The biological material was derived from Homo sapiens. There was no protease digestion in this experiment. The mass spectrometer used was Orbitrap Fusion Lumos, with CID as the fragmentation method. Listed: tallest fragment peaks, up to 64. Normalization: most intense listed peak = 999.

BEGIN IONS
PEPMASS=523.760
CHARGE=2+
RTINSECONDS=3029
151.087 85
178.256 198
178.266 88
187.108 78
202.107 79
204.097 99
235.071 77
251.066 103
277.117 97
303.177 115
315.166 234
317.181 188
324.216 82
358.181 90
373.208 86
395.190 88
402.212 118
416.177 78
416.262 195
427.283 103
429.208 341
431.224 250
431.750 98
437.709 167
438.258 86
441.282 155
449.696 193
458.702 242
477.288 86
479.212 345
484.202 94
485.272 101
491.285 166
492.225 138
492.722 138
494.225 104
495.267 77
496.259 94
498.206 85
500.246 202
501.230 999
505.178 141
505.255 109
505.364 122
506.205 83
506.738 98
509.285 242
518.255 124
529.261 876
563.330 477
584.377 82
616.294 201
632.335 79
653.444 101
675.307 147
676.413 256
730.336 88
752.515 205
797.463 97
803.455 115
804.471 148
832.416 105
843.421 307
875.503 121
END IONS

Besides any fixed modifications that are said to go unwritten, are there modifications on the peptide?
No, none to report.

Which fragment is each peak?
y5-NH3 at 501.230, b5 at 529.261, int(NISN) at 429.208, b8 at 843.421, y4 at 431.224, int(SNI) at 315.166, y5-H2O at 500.246, b6 at 616.294, y3 at 317.181, y5 at 518.255, y8 at 832.416, y2 at 204.097, b7 at 730.336, a2 at 187.108, b4 at 416.177

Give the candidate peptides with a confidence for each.
  DVSNISNINA [secure, 99%]